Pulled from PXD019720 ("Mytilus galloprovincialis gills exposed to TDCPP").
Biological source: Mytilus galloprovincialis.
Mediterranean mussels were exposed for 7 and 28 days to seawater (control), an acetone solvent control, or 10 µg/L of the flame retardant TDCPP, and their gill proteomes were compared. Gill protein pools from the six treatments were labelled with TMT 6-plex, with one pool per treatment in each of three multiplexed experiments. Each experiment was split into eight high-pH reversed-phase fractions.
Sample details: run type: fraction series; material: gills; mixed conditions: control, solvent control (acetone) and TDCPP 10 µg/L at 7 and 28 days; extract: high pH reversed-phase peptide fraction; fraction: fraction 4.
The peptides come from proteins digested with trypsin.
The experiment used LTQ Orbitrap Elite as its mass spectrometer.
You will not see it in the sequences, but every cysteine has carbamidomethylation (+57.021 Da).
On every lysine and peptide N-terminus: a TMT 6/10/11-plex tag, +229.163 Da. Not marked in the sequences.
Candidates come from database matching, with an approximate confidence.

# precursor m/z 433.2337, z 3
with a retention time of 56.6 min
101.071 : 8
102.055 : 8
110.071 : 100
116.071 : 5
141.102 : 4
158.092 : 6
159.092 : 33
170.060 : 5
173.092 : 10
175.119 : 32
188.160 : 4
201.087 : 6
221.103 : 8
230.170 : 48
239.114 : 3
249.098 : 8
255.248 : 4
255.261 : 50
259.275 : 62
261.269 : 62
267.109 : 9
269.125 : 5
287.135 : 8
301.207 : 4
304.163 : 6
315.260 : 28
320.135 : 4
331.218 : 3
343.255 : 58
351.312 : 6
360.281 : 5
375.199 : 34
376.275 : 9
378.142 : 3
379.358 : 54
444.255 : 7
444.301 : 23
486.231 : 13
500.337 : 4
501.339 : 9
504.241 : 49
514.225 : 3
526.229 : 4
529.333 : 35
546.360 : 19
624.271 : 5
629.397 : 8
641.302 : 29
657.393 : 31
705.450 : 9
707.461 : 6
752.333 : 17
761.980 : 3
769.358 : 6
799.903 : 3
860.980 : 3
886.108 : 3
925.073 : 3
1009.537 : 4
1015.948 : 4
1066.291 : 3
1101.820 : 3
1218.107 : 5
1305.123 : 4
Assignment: LWQHEAER
How sure: near certain, 99%
Mods: only the fixed ones; Formula: C55[13C]4H89N16[15N]O16; Calculated mass: 1296.6778 Da; Matched intensity: 60%; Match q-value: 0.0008; Measured neutral mass: 1296.679 Da; Order taken from the database: none
Fragment ions: 101.071 = Imm-Q, 102.055 = Imm-E, 110.071 = Imm-H, 158.092 = y1-NH3, 159.092 = Imm-W, 173.092 = internal EA-CO, 175.119 = y1, 201.087 = internal EA, 230.170 = cleaved tag, 239.114 = internal HE-CO, 249.098 = internal HE-H2O, 267.109 = internal HE, 287.135 = y2-NH3, 304.163 = y2, 315.260 = a1, 343.255 = b1, 375.199 = y3, 486.231 = y4-H2O, 501.339 = a2, 504.241 = y4, 529.333 = b2, 624.271 = y5-NH3, 629.397 = a3, 641.302 = y5, 657.393 = b3, 752.333 = y6-NH3, 769.358 = y6